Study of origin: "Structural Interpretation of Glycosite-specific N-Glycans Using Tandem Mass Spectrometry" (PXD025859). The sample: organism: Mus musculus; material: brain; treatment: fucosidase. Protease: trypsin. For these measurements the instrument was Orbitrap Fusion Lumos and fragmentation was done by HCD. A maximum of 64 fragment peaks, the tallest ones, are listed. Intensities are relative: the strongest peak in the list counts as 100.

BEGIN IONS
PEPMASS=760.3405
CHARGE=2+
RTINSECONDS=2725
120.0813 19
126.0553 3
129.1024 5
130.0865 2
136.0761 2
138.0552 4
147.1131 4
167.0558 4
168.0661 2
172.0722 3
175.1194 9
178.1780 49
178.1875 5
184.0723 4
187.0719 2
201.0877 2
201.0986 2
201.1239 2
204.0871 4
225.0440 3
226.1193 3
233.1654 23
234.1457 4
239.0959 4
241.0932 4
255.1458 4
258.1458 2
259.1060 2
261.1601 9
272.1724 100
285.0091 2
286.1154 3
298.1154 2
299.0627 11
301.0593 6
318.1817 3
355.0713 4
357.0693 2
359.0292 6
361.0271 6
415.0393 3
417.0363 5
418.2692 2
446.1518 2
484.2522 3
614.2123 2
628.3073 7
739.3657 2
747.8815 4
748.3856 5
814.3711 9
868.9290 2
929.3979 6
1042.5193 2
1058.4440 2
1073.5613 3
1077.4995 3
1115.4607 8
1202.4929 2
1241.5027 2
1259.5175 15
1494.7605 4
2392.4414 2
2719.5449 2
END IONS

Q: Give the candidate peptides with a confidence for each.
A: FLGSGEDGEGSPDPR
Confidence: secure

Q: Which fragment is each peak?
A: 175.1194 [y_1]; 272.1724 [y_2]; 484.2522 [y_4]; 628.3073 [y_6]; 814.3711 [y_8]; 929.3979 [y_9]; 1058.4440 [y_10]; 1115.4607 [y_11]; 1202.4929 [y_12]; 1259.5175 [y_13]; 261.1601 [b_2]; 318.1817 [b_3]; 255.1458 [y_2-17]; 1241.5027 [y_13-18]; 233.1654 [a_2]; 187.0719 [internal GE]; 258.1458 [internal LGS]; 120.0813 [immonium F]